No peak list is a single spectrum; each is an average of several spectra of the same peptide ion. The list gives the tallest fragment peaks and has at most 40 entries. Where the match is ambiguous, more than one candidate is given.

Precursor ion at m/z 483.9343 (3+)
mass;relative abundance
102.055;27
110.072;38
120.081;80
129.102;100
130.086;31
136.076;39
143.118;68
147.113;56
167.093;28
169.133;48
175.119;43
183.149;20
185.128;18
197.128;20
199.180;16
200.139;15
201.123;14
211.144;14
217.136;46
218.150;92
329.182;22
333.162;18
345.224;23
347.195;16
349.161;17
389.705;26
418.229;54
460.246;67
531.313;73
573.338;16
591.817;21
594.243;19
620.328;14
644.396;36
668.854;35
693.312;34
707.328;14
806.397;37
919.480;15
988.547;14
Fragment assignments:
  147.113 y1+ +K
  218.150 y2+ +A
  347.195 y3+ +E
  418.229 y4+ +A
  531.313 y5+ +L
  644.396 y6+ +L
  988.547 y9+ +MNV
  591.817 y10++ +H(cam)
  620.328 y11++ +G
  668.854 y12++ +P
  211.144 b2+ +LP
  707.328 b6+
  806.397 b7+ +V
  919.480 b8+ +L
  460.246 b8++
  129.102 y1-H2O+
  130.086 y1-NH3+
  200.139 y2-H2O+
  201.123 y2-NH3+
  329.182 y3-H2O+
  183.149 a2+
  185.128 internal-LA
  349.161 internal-PGH(cam)
  594.243 internal-PGH(cam)MN
  693.312 internal-PGH(cam)MNV
  102.055 imm. E
  110.072 imm. H
Interpretation: LPGH(cam)MNVLLAEAK - 75%; alternatively LPGHM(cam)NVLLAEAK - 25%
The fragments leave the site open.
From protein: NAD(P) transhydrogenase subunit beta (pntB, P0AB67)

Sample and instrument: Source organism: Escherichia coli. Fragmentation = HCD.